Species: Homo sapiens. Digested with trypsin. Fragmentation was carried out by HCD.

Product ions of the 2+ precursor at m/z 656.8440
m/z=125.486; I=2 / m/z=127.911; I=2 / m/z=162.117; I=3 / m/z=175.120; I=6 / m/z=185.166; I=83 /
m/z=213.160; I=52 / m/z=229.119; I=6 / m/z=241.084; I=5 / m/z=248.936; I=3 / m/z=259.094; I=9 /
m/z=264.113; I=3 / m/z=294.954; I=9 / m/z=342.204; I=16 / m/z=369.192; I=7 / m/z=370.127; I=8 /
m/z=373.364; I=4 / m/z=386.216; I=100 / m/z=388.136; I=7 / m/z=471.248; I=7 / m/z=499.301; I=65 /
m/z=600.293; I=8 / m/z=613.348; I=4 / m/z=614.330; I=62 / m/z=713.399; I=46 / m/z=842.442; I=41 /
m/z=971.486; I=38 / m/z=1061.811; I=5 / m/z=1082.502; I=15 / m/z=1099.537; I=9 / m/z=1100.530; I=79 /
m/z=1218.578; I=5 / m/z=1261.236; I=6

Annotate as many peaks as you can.
y3: 386.216
a2: 185.166
y9: 1100.530
y4: 499.301
y5: 614.330
b2: 213.160
y6: 713.399
y7: 842.442
y8: 971.486
b3: 342.204
int EE: 259.094
b5: 600.293
int EEE-H2O: 370.127
b4: 471.248
int EEE: 388.136
y3-NH3: 369.192
int VE: 229.119
y1: 175.120
int EE-H2O: 241.084

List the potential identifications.
LVEEEVN(+0.98)IPNR, confident, 99%

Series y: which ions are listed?
y1, y3, y4, y5, y6, y7, y8 and y9.

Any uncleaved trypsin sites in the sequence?
No site was missed.